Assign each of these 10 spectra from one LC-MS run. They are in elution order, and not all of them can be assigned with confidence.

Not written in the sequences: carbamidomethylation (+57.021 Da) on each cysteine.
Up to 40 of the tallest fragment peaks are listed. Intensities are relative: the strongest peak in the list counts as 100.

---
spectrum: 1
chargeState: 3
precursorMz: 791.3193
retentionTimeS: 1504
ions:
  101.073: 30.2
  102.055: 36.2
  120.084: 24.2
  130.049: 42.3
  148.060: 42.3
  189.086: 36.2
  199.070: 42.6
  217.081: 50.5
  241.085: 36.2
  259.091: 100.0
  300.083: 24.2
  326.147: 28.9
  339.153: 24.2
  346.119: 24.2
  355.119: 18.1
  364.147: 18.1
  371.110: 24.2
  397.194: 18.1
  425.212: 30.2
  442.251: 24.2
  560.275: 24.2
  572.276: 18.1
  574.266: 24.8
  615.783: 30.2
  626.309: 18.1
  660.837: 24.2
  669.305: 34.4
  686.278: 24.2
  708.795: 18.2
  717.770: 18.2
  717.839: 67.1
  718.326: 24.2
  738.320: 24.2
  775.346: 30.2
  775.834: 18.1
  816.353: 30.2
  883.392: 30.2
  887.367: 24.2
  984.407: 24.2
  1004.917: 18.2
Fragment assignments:
148.060  y1 +E
364.147  y3 +SE
442.251  b3 +ERR
574.266  b9^2
717.839  b12^2 +TAD
775.346  b13^2 +D
883.392  b15^2 +SE
1004.917  b18^2 +AGD
130.049  y1-18
259.091  y2-18
346.119  y3-18
425.212  b3-17
669.305  b5-17
816.353  b6-17
887.367  b7-17
615.783  b10-18^2
708.795  b12-18^2
102.055  a1
120.084  immonium F
Possible sequences: {"ERREDFANETADDSEAGDSEE": 0.90}
Error: +1.7 ppm

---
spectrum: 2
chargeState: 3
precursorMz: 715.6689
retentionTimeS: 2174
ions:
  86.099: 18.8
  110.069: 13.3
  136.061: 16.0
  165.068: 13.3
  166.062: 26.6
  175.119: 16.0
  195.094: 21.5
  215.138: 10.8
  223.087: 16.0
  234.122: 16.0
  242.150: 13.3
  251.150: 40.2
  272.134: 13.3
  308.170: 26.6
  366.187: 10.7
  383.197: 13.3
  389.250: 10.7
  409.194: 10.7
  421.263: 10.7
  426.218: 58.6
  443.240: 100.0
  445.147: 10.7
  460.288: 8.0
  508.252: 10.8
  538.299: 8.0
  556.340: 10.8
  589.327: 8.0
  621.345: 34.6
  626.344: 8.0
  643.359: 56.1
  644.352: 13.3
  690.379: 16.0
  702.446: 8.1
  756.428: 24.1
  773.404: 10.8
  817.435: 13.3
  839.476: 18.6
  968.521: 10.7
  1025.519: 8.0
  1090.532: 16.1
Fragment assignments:
175.119  y1 +R
443.240  y4 +PGN
556.340  y5 +L
643.359  y6 +S
756.428  y7 +I
251.150  b2 +IH
308.170  b3 +G
421.263  b4 +L
621.345  b6 +AE
272.134  y2-17
426.218  y4-17
626.344  y6-17
839.476  y8-64
968.521  y9-64
508.252  y9-17^2
242.150  internal GLA
86.099  immonium L/I
110.069  immonium H
644.352  y6 iso1
Possible sequences: {"IHGLAECM(+15.99)QGEM(+15.99)ISLPGNR": 0.99}
Error: +1.7 ppm

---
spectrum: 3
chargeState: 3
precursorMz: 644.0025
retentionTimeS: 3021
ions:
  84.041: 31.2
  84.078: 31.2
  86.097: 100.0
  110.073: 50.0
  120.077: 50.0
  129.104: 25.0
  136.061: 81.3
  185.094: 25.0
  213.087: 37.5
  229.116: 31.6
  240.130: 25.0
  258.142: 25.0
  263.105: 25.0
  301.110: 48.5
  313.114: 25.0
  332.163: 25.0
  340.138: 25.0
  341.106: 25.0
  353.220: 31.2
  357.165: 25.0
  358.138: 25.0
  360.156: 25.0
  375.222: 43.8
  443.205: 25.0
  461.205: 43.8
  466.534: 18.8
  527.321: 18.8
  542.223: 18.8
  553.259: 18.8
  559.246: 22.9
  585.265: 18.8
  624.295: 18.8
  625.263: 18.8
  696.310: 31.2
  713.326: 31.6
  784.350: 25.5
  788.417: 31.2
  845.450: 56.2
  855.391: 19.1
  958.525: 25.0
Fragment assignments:
375.222  y3 +VEK
788.417  y7
845.450  y8 +G
958.525  y9 +L
559.246  b5
129.104  y1-18
258.142  y2-18
542.223  b5-17
713.326  b7-18
784.350  b8-18
855.391  b9-18
301.110  internal NGE
358.138  internal GNGE
360.156  internal PDF
461.205  internal PDFT
86.097  immonium L/I
Possible sequences: {"QAPDFTAAAVLGNGEIVEK": 0.90}
Error: +0.7 ppm

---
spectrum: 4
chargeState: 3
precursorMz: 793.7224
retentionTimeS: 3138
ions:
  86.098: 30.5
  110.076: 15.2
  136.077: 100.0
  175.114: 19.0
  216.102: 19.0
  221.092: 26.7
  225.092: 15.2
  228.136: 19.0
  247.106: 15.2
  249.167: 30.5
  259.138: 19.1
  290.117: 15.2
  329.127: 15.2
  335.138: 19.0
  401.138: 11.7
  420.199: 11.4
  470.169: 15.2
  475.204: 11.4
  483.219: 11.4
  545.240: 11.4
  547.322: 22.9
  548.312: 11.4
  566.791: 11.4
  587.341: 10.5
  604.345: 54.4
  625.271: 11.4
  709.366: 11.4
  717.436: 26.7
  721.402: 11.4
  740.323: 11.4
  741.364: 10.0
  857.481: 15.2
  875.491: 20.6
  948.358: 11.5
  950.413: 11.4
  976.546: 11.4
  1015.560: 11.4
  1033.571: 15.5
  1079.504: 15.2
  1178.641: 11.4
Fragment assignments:
547.322  y5
604.345  y6 +G
717.436  y7 +L
875.491  y9 +GT
976.546  y10 +T
1033.571  y11 +G
259.138  y2-17
857.481  y9-18
1015.560  y11-18
1178.641  y12-18
216.102  internal GTG
221.092  internal YG
228.136  internal LN
335.138  internal YGN
86.098  immonium L/I
136.077  immonium Y
Possible sequences: {"EYGNESIYLNYGTGTLGGTLTR": 0.90}
Error: +2.7 ppm

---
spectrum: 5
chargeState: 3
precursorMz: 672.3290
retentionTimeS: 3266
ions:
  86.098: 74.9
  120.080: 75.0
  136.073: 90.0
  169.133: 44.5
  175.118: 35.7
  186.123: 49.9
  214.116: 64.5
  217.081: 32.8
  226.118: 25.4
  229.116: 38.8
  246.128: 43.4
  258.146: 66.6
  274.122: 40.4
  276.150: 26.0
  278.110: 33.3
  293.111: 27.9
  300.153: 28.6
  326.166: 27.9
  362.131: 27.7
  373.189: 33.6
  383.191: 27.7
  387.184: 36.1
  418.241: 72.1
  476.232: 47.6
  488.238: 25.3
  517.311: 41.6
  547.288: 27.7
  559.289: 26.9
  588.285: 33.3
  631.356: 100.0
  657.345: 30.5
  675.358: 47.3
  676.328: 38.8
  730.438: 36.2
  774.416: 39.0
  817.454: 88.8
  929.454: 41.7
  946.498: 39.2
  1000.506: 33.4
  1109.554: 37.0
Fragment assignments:
175.118  y1 +R
418.241  y4 +ATA
517.311  y5 +V
631.356  y6 +N
730.438  y7 +V
817.454  y8 +S
946.498  y9 +E
1109.554  y10 +Y
217.081  b2 +SE
929.454  y9-17
362.131  b3-18
186.123  internal NV-28
214.116  internal NV
229.116  internal VE
278.110  internal YN
293.111  internal EY
300.153  internal VEA
86.098  immonium L/I
136.073  immonium Y
Possible sequences: {"SEYNVEAIYESVNVATAR": 0.99}
Error: +0.4 ppm

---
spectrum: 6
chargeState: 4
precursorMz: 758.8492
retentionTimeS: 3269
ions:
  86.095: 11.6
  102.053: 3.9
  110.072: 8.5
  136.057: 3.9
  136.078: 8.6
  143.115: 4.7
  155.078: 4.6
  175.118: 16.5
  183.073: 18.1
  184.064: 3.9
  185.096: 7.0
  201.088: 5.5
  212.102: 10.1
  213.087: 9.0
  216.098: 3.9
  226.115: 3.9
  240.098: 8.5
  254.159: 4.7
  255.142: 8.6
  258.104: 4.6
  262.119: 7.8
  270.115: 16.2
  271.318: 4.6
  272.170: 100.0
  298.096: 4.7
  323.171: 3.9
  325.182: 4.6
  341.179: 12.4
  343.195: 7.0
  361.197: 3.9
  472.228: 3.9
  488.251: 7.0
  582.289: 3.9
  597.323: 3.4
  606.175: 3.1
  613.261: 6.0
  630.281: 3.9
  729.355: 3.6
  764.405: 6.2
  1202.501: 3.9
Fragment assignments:
175.118  y1 +R
272.170  y2 +P
488.251  y4 +TD
764.405  y6 +LY
201.088  b2 +EA
258.104  b3 +G
254.159  y2-18
255.142  y2-17
185.096  y3-18^2
183.073  b2-18
240.098  b3-18
102.053  a1
213.087  internal PD
262.119  internal FN
298.096  internal HC
630.281  internal PDGVFN
86.095  immonium L/I
110.072  immonium H
136.078  immonium Y
Possible sequences: {"EAGLPDGVFNVVHCSNEDAEQLYTDPR": 0.60}

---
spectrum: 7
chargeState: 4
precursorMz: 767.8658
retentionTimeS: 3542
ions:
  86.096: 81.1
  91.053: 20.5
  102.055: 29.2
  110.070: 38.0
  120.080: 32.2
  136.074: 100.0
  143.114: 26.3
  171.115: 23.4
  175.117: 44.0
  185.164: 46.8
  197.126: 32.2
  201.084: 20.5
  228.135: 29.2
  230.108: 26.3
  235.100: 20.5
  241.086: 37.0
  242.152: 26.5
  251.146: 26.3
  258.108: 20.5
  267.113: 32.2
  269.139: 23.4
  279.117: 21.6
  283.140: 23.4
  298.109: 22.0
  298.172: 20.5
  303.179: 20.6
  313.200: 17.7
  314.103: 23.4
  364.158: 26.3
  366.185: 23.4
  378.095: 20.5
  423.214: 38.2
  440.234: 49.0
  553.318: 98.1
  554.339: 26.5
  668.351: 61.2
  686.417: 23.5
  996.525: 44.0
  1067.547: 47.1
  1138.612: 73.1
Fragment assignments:
175.117  y1 +R
303.179  y2 +Q
440.234  y3 +H
553.318  y4 +I
668.351  y5 +D
996.525  y8 +TQV
1067.547  y9 +A
1138.612  y10 +A
423.214  y3-17
185.164  a2
143.114  internal GI-28
171.115  internal GI
201.084  internal AE
228.135  internal QV
242.152  internal GLA
251.146  internal IH
279.117  internal MF
86.096  immonium L/I
102.055  immonium E
110.070  immonium H
120.080  immonium F
136.074  immonium Y
Possible sequences: {"IVDDMFETM(+15.99)YAEEGIGLAATQVDIHQR": 0.45, "IVDDM(+15.99)FETMYAEEGIGLAATQVDIHQR": 0.45}

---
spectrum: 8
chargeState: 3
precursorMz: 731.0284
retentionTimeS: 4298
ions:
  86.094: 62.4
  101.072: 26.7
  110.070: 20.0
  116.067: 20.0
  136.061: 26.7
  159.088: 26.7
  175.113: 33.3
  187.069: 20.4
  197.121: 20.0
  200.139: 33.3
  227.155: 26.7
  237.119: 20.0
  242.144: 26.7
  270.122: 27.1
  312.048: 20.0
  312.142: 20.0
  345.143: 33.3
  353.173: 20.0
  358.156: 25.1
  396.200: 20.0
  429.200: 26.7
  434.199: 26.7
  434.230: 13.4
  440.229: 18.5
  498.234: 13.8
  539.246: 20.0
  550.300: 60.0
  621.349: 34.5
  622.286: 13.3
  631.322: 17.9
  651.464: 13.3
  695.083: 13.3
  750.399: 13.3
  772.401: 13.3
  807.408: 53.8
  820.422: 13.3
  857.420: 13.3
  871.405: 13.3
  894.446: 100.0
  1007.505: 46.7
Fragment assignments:
175.113  y1 +R
550.300  y4 +VFE
621.349  y5 +A
750.399  y6 +E
807.408  y7 +G
894.446  y8 +S
1007.505  y9 +I
871.405  b7
434.199  y3-17
187.069  internal GE
345.143  internal SGEA
429.200  internal DELA
86.094  immonium L/I
101.072  immonium Q
Possible sequences: {"AQQLWDELAEISGEAVFER": 0.90}
Error: +1.9 ppm

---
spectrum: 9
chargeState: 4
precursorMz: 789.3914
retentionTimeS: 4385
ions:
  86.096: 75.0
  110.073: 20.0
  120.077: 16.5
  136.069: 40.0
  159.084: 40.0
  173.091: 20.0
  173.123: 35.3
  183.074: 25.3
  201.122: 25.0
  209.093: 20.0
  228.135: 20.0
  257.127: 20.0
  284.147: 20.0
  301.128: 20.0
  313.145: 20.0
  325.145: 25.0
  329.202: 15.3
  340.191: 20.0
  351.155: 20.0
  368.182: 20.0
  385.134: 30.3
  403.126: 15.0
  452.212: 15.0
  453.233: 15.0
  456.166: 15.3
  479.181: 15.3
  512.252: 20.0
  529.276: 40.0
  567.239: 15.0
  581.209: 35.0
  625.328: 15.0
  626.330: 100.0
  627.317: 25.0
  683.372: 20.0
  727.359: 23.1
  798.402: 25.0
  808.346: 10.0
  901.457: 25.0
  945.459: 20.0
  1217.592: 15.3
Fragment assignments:
529.276  y4
626.330  y5 +P
727.359  y6 +T
798.402  y7 +A
945.459  y8 +F
403.126  b4
512.252  y4-17
183.074  b2-18
385.134  b4-18
456.166  b5-18
173.091  a2
452.212  internal PPQE
86.096  immonium L/I
120.077  immonium F
Possible sequences: {"EASDAEVQQALTSAINNAPIWFATPPQER": 0.60}

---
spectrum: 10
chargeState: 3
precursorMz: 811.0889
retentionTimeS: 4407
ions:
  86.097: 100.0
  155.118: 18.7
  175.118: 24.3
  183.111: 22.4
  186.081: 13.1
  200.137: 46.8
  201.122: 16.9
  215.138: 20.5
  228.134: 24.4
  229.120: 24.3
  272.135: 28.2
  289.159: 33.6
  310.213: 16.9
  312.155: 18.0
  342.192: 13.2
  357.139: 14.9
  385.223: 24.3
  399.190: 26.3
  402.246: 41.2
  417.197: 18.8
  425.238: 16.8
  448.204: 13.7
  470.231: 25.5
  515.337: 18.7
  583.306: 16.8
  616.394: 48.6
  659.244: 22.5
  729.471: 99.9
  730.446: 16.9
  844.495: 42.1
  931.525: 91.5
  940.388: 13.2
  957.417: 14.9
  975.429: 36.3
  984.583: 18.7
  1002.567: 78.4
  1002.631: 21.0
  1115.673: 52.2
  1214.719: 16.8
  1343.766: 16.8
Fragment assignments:
175.118  y1 +R
289.159  y2 +N
402.246  y3 +I
515.337  y4 +I
616.394  y5 +T
729.471  y6 +L
844.495  y7 +D
931.525  y8 +S
1002.567  y9 +A
1115.673  y10 +L
1214.719  y11 +V
1343.766  y12 +E
228.134  b2 +NI
975.429  b10
272.135  y2-17
385.223  y3-17
984.583  y9-18
957.417  b10-18
200.137  a2
201.122  internal EV-28
215.138  internal LT
229.120  internal EV
417.197  internal SDLT
86.097  immonium L/I
Possible sequences: {"NINADM(+15.99)ATGAIEVLASDLTIINR": 0.99}
Error: +1.0 ppm

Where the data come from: The protein sample was treated with trypsin for digestion.